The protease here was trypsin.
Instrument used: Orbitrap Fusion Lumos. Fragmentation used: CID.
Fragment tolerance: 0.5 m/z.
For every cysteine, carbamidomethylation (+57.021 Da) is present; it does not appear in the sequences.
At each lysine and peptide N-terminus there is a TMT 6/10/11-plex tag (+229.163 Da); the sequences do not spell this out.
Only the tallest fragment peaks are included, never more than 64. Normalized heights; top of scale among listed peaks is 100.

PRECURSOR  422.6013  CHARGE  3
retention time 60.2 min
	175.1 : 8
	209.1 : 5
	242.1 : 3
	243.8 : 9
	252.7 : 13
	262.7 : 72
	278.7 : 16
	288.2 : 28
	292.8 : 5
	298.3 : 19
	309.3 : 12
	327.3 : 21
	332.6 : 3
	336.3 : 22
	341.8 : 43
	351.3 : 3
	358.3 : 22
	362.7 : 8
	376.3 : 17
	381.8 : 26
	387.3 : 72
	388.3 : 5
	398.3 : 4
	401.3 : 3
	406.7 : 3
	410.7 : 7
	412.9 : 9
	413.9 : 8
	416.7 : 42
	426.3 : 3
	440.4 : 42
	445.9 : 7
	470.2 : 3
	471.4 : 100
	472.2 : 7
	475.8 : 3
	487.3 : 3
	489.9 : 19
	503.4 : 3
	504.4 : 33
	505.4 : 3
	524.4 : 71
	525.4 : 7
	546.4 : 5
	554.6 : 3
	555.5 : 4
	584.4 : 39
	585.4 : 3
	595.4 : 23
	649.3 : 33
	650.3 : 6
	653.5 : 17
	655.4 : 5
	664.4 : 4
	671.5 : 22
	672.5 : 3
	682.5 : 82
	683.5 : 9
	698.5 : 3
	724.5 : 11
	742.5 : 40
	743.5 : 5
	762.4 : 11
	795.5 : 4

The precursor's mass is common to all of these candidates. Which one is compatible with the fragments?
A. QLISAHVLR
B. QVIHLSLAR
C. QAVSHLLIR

A. The matched b and y ions number 19 for A, 5 for B and 7 for C.

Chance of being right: 0.99
Peak labels: y1 (175.1), y4^2 (262.7), y2 (288.2), y5^2 (298.3), b4-H2O^2 (327.3), b4^2 (336.3), y6^2 (341.8), b1 (358.3), y3 (387.3), y3 isotope (388.3), y7^2 (398.3), prec-H2O^3 (416.7), b6^2 (440.4), b2 (471.4), b2 isotope (472.2), b7^2 (489.9), y4 (524.4), y4 isotope (525.4), b8^2 (546.4), b3 (584.4), b3 isotope (585.4), y5 (595.4), b4-H2O (653.5), y6-H2O (664.4), b4 (671.5), b4 isotope (672.5), y6 (682.5), y6 isotope (683.5), b5-H2O (724.5), b5 (742.5), b5 isotope (743.5), y7 (795.5)